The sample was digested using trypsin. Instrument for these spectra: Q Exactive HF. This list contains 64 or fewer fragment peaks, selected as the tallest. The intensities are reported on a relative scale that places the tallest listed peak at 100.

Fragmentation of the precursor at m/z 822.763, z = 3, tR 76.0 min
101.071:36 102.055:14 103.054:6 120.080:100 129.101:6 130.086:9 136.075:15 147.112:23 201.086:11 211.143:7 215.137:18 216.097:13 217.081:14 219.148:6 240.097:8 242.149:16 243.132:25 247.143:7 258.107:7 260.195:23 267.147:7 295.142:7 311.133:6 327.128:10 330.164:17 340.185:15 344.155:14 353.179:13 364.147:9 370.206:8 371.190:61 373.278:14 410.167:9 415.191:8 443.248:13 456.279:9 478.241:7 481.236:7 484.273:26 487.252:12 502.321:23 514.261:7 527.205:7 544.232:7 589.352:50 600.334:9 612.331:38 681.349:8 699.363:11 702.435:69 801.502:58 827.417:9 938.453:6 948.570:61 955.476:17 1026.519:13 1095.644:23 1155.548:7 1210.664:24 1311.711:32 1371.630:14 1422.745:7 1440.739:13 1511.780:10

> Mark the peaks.
* 147.112 = y1 +K
* 260.195 = y2 +L
* 373.278 = y3 +L
* 502.321 = y4 +E
* 589.352 = y5 +S
* 702.435 = y6 +L
* 801.502 = y7 +V
* 948.570 = y8 +F
* 1095.644 = y9 +F
* 1210.664 = y10 +D
* 1311.711 = y11 +T
* 1511.780 = y13 +AE
* 243.132 = b2 +IE
* 371.190 = b3 +Q
* 484.273 = b4 +L
* 612.331 = b5 +Q
* 699.363 = b6 +S
* 827.417 = b7 +Q
* 955.476 = b8 +Q
* 1026.519 = b9 +A
* 1155.548 = b10 +E
* 1371.630 = b12 +TD
* 129.101 = y1-H2O
* 130.086 = y1-NH3
* 1422.745 = y12-H2O
* 353.179 = b3-H2O
* 681.349 = b6-H2O
* 938.453 = b8-NH3
* 215.137 = a2
* 456.279 = a4
* 201.086 = internal-AE
* 216.097 = internal-QS
* 217.081 = internal-TD
* 219.148 = internal-FV-CO
* 240.097 = internal-EQ-H2O
* 242.149 = internal-QL
* 247.143 = internal-FV
* 258.107 = internal-EQ
* 267.147 = internal-FF-CO
* 295.142 = internal-FF
* 330.164 = internal-LSE
* 344.155 = internal-QSQ
* 364.147 = internal-TDF
* 370.206 = internal-QLQ
* 410.167 = internal-DFF
* 415.191 = internal-SQQA
* 443.248 = internal-LSEL
* 101.071 = Q immonium
* 102.055 = E immonium
* 120.080 = F immonium

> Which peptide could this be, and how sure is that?
IEQLQSQQAETDFFVLSELLK (almost certain)

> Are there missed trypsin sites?
Zero.